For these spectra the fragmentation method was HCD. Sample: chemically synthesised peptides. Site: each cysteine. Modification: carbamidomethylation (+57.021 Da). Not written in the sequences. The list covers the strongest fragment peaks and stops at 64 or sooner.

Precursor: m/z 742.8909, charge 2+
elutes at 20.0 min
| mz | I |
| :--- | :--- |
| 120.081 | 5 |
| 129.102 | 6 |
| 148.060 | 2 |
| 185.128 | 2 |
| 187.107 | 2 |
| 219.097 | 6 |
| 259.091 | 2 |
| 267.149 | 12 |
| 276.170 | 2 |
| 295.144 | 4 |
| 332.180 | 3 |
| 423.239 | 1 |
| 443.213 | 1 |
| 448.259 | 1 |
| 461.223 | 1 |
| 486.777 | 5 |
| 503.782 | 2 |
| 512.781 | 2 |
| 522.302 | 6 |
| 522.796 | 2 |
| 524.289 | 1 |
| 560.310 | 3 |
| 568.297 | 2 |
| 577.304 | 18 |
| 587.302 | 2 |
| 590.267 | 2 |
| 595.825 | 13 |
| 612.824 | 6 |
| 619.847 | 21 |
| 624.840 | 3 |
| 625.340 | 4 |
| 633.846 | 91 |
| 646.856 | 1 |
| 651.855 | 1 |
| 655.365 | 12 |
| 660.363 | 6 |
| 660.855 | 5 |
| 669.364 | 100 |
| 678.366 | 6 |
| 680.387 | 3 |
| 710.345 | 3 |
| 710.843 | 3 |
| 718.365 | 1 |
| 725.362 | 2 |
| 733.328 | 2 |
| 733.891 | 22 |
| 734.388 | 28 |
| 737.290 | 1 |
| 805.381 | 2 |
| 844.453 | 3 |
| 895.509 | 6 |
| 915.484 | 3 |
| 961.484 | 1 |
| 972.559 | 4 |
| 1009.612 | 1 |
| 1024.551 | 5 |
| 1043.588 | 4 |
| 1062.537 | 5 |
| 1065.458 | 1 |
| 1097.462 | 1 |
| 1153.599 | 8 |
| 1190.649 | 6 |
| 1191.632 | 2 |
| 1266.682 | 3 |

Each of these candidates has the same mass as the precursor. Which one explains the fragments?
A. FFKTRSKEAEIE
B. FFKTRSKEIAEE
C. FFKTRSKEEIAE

C, which is FFKTRSKEEIAE. Ion types: b and y; matched: 19 for A, 18 for B and 23 for C.

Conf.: 0.99
Peak identities:
b11(2+): 669.364
b10(2+): 633.846
p-H2O(2+) 13C: 734.388
p-H2O(2+): 733.891
b9(2+): 577.304
y10(2+): 595.825
a2: 267.149
b9: 1153.599
y2: 219.097
b11-H2O(2+): 660.363
y10: 1190.649
b7: 895.509
b8: 1024.551
y9: 1062.537
b11-NH3(2+): 660.855
imm(F): 120.081
b2: 295.144
b10-H2O(2+) 13C: 625.340
y3: 332.180
b10: 1266.682
b10-H2O(2+): 624.840
b5: 680.387
b9-H2O(2+): 568.297
y1: 148.060
b8(2+): 512.781
int. IA: 185.128
b8-H2O(2+): 503.782
y5: 590.267
y10-NH3(2+): 587.302
int. FK: 276.170
int. EE: 259.091
y4: 461.223
y6: 718.365
b3: 423.239
y4-H2O: 443.213
b7(2+): 448.259
y8: 961.484
b4: 524.289